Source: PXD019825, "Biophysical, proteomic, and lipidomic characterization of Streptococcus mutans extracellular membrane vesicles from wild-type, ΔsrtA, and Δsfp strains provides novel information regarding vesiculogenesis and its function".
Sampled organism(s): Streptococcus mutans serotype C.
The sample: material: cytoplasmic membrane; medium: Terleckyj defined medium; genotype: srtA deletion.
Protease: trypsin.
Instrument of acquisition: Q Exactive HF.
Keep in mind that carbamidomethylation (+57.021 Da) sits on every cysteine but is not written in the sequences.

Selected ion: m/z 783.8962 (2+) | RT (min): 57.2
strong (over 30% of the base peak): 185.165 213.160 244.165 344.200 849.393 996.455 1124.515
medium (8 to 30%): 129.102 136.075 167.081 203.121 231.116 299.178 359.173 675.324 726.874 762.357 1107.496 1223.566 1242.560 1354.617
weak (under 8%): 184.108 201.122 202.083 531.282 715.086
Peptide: IVMVQFSSGSTGEPK
Conf.: 99%
Mods: none | Precursor error: +1.2 ppm
Fragment annotation:
| m/z | ion |
|---|---|
| 244.17 | y2 |
| 531.28 | y5 |
| 675.32 | y7 |
| 762.36 | y8 |
| 849.39 | y9 |
| 996.46 | y10 |
| 1124.52 | y11 |
| 1223.57 | y12 |
| 1354.62 | y13 |
| 213.16 | b2 |
| 344.20 | b3 |
| 129.10 | y1-H2O |
| 1107.50 | y11-NH3 |
| 185.17 | a2 |
| 203.12 | internal-VM-CO |
| 231.12 | internal-VM |
| 359.17 | internal-MVQ |